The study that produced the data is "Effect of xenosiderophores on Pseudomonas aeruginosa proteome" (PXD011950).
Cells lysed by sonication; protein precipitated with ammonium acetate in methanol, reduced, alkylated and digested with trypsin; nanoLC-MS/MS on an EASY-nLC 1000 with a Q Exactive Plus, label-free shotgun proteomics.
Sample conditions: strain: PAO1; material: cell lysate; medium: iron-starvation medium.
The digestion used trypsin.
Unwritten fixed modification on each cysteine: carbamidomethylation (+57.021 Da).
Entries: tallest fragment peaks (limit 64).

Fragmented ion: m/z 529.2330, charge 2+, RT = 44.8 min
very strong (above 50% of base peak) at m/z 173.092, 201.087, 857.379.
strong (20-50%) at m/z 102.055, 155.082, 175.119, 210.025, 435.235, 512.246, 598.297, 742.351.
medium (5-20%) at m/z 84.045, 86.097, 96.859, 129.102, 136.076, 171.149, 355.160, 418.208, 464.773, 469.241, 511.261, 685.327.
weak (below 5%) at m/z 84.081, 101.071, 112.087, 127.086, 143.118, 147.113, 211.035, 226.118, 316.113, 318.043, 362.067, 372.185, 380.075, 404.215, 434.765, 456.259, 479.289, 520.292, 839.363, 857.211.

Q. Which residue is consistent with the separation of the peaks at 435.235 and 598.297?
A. It works out to 163.062, which fits tyrosine (Y) (residue mass 163.063).

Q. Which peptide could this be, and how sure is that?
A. AEDGSYPYR 99%

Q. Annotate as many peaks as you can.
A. {"a2": 173.09, "y7": 857.38, "b2": 201.09, "y6": 742.35, "y3": 435.24, "y1": 175.12, "imm(E)": 102.06, "y4": 598.30, "y5": 685.33, "y3-NH3": 418.21, "imm(Y)": 136.08, "imm(E-H2O)": 84.05, "b3": 316.11, "y7-H2O": 839.36, "imm(R-NH3)": 112.09}

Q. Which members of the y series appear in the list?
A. y1, y3, y4, y5, y6 and y7.

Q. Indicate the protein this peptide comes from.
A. GP-PDE domain-containing protein (PA4792, Q9HV16), residues 111 to 119.

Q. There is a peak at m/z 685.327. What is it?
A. The m/z 685.327 peak is y5, meaning the last 5 residues (SYPYR), charge 1+.